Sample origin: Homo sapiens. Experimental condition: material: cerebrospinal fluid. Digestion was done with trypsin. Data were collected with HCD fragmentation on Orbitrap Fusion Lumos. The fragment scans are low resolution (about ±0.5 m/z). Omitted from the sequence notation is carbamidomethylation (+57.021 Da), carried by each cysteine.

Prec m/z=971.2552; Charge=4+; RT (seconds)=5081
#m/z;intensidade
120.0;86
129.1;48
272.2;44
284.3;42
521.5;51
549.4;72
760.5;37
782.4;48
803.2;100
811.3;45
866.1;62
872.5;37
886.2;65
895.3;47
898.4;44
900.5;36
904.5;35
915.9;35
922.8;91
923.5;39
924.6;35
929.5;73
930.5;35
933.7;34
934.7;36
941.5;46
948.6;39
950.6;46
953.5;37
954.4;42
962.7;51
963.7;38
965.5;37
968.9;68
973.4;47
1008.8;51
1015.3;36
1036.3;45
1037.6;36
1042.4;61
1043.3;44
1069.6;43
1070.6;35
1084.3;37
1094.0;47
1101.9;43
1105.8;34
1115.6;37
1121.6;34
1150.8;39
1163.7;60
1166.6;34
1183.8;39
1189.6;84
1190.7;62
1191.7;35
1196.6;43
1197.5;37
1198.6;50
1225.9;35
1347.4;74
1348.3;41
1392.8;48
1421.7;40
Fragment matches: 120.0 [imm. F], 1189.6 [b11], 1347.4 [y24^2], 929.5 [b9], 1190.7 [b11 M+1], 1042.4 [b19^2 or b10], 782.4 [b8], 129.1 [a1], 811.3 [y6], 272.2 [y2], 1037.6 [y8], 930.5 [b9 M+1]
Ranking:
- RTVAAPSVFIFPPSDEQLKSGTASVVCLLNN[Deamidated]FYPR - 0.35
- RTVAAPSVFIFPPSDEQLKSGTASVVCLLN[Deamidated]NFYPR - 0.30
- RTVAAPSVFIFPPSDEQLKSGTASVVCLLNNFYPR isolated at M+1 - 0.15
Precursor neutral mass: 3880.992 Da